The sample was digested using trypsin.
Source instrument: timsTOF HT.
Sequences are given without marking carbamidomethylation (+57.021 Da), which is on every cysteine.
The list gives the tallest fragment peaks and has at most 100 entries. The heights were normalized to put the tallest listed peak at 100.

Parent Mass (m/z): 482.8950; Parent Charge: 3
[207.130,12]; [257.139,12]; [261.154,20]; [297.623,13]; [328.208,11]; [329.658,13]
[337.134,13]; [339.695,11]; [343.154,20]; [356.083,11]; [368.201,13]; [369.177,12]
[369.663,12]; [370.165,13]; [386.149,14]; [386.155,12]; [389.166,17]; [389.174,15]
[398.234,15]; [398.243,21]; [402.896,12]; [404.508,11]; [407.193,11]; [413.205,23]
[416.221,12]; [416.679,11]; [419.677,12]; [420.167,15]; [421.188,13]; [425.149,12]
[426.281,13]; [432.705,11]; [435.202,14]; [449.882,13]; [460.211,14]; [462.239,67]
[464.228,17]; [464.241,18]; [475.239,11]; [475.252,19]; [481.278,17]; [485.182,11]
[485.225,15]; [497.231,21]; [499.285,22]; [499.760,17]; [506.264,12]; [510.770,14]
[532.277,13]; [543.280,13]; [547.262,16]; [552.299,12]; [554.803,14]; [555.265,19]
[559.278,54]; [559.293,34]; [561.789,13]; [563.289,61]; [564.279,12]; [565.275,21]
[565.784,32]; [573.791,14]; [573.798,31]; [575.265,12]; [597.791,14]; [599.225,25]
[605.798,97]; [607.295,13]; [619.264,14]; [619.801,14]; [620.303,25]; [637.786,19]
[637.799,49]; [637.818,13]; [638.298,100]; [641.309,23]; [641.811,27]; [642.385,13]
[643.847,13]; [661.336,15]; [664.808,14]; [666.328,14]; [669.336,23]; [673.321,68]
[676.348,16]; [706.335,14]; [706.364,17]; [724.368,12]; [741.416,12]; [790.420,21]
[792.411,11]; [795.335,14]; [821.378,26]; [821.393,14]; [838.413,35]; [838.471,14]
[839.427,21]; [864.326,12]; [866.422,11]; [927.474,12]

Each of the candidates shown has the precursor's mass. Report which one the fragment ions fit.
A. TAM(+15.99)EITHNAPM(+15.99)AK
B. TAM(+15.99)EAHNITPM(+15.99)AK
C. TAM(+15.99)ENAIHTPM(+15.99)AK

TAM(+15.99)EAHNITPM(+15.99)AK, listed as B.

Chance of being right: 99%
Ions assigned: 386.16 -> b7++; 398.24 -> y4-CH4SO; 462.24 -> y4; 464.24 -> y8++; 499.29 -> y5-CH4SO; 499.76 -> y9++; 563.29 -> y5; 564.28 -> y10++; 605.80 -> y11-CH4SO++; 637.80 -> y11++; 664.81 -> y12-NH3++; 673.32 -> y12++; 790.42 -> y7; 927.47 -> y8